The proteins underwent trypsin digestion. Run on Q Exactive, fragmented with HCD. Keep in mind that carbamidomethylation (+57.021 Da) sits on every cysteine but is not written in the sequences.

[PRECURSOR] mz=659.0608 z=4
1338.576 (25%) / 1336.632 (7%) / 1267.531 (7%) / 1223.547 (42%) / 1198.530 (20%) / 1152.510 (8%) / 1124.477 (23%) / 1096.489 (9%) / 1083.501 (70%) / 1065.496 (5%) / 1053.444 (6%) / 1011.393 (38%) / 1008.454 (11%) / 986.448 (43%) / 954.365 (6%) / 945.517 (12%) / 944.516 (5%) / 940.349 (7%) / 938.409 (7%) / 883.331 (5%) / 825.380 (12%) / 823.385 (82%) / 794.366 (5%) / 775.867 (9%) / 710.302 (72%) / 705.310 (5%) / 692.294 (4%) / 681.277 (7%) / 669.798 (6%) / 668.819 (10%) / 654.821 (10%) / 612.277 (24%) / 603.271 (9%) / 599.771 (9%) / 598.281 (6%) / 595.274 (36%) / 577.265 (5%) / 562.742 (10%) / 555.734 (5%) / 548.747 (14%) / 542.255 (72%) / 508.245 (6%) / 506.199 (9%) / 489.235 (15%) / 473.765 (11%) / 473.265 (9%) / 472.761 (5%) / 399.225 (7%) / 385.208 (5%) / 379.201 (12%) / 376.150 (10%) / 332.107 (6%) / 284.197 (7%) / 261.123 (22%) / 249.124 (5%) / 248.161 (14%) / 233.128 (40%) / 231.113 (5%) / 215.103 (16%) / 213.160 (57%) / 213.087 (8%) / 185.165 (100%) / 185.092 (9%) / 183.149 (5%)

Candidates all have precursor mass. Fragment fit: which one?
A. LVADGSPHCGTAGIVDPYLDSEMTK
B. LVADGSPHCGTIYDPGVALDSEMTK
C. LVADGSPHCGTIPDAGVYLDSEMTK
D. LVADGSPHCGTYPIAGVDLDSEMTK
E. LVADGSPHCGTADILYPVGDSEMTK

Answer: A, LVADGSPHCGTAGIVDPYLDSEMTK. Matched b and y ion counts: 19 for A, 9 for B, 10 for C, 10 for D and 8 for E.

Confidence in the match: confident
Peak identities: internal-SP = 185.09; a2 = 185.17; internal-DP = 213.09; b2 = 213.16; internal-VD = 215.10; internal-PY-CO = 233.13; y2 = 248.16; internal-PY = 261.12; b3 = 284.20; internal-DSE = 332.11; internal-DPY = 376.15; y3 = 379.20; internal-GIVD = 385.21; b4 = 399.23; internal-DPYL = 489.24; y4 = 508.25; y9(2+) = 542.26; y5-H2O = 577.27; y5 = 595.27; y10(2+) = 599.77; b13-H2O(2+) = 603.27; b13(2+) = 612.28; b14(2+) = 668.82; y6-H2O = 692.29; internal-PYLDSE = 705.31; y6 = 710.30; b16(2+) = 775.87; y7 = 823.39; y8 = 986.45; y9-H2O = 1065.50; y9 = 1083.50; y10 = 1198.53; b13 = 1223.55; b14 = 1336.63